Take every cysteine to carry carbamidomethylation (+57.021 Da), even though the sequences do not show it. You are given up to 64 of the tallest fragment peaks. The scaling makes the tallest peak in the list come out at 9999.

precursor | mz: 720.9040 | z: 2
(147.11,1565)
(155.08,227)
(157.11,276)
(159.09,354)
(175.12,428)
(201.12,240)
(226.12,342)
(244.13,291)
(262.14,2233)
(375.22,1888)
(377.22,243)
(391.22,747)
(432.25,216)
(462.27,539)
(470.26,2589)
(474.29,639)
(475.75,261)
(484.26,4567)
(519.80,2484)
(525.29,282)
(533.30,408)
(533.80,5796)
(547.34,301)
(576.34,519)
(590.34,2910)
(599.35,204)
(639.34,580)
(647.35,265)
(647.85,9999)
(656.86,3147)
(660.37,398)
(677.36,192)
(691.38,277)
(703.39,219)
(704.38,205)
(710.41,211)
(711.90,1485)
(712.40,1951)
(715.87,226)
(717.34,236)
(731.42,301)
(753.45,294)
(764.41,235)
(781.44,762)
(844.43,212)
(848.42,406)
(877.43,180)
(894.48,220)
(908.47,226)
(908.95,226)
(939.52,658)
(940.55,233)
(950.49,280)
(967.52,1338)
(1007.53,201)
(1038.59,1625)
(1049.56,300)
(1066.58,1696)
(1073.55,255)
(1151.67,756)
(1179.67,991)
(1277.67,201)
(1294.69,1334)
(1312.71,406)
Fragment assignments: 147.11: y1 +K | 262.14: y2 +D | 375.22: y3 +L | 474.29: y4 +V | 660.37: y5 +W | 731.42: y6 +A | 894.48: y7 +Y | 547.34: b4 | 781.44: b6 +YA | 391.22: b6^2 | 967.52: b7 +W | 484.26: b7^2 | 1066.58: b8 +V | 533.80: b8^2 | 1179.67: b9 +L | 590.34: b9^2 | 1294.69: b10 +D | 647.85: b10^2 | 244.13: y2-H2O | 764.41: b6-NH3 | 950.49: b7-NH3 | 475.75: b7-NH3^2 | 1049.56: b8-NH3 | 525.29: b8-NH3^2 | 1277.67: b10-NH3 | 639.34: b10-NH3^2 | 939.52: a7 | 1038.59: a8 | 1151.67: a9 | 711.90: p-H2O^2 | 712.40: p-NH3^2 | 159.09: immonium W
Candidates:
  RSFK[+28.0313]YAWVLDK, 80%

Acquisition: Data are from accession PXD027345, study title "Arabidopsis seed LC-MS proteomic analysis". Derived from Arabidopsis thaliana. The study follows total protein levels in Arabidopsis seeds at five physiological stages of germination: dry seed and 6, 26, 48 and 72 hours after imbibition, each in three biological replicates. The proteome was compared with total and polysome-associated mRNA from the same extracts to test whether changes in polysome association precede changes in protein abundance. Sample details: strain: Columbia-0; material: germinating seeds; genotype: wild type; extract: total protein, chloroform/methanol precipitation, tryptic digest. Proteins were proteolysed with trypsin. Fragmentation by HCD; spectra measured on Q Exactive HF.